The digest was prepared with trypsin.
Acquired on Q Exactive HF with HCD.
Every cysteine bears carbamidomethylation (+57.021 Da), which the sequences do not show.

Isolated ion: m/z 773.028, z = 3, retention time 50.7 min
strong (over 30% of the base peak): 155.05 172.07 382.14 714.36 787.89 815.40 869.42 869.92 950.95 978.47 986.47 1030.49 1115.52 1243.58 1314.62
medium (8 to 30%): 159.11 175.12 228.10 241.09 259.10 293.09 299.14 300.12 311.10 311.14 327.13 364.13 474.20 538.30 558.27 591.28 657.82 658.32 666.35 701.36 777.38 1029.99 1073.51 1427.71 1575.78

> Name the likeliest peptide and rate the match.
{"GNSSAYYFLAQHYNYYLSR": "confident"}

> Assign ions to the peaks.
y13²⁺+i (869.92); y13²⁺ (869.42); y14²⁺ (950.95); y8 (1115.52); y12²⁺ (787.89); y7 (978.47); b2 (172.07); y10 (1314.62); y9 (1243.58); y15²⁺ (986.47); y11²⁺ (714.36); y16²⁺+i (1030.49); y6 (815.40); b2-NH3 (155.05); y10²⁺+i (658.32); y17²⁺ (1073.51); y10²⁺ (657.82); y16²⁺ (1029.99); y8²⁺ (558.27); b3 (259.10); YY internal (327.13); y1 (175.12); y4 (538.30); b3-H2O (241.09); YYF internal (474.20); YF internal (311.14); y11 (1427.71); YY-CO internal (299.14); y5 (701.36)

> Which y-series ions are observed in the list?
y1, y4, y5, y6, y7, y8, y9, y10, y11, y12, y13, y14, y15, y16 and y17.

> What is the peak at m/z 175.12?
Peak at m/z 175.12, assigned y1: the last residue (R), charge 1+.

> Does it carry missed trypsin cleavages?
Count: 0.